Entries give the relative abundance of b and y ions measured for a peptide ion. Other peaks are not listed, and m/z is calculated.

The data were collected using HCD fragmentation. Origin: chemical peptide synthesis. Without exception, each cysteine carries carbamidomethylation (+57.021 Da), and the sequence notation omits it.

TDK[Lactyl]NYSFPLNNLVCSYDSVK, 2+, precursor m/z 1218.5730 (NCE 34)
ion 147.1128: 452 <y1>
ion 217.0819: 144 <b2>
ion 246.1812: 183 <y2>
ion 333.2133: 357 <y3>
ion 417.1980: 999 <b3>
ion 448.2402: 412 <y4>
ion 531.2409: 572 <b4>
ion 611.3035: 242 <y5>
ion 694.3043: 762 <b5>
ion 698.3356: 545 <y6>

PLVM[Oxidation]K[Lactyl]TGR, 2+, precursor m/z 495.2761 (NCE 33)
ion 175.1190: 224 <y1>
ion 211.1441: 887 <b2>
ion 232.1404: 101 <y2>
ion 310.2125: 151 <b3>
ion 333.1881: 195 <y3>
ion 340.6734: 71 <y5^2>
ion 390.2076: 112 <y6^2>
ion 446.7497: 51 <y7^2>
ion 457.2479: 559 <b4>
ion 533.3042: 294 <y4>
ion 657.3640: 576 <b5>
ion 680.3396: 504 <y5>
ion 779.4080: 999 <y6>
ion 892.4921: 431 <y7>

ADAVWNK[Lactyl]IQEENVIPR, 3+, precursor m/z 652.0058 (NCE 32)
ion 175.1190: 999 <y1>
ion 187.0713: 594 <b2>
ion 258.1085: 621 <b3>
ion 272.1717: 793 <y2>
ion 357.1768: 289 <b4>
ion 385.2558: 503 <y3>
ion 484.3242: 179 <y4>
ion 543.2562: 10 <b5>
ion 549.3011: 40 <y9^2>
ion 598.3671: 364 <y5>
ion 649.3591: 33 <y10^2>
ion 727.4097: 402 <y6>
ion 799.4203: 81 <y12^2>
ion 856.4523: 369 <y7>
ion 857.4152: 133 <b7>
ion 884.4730: 25 <y14^2>
ion 970.4993: 41 <b8>
ion 984.5109: 297 <y8>
ion 1097.5950: 114 <y9>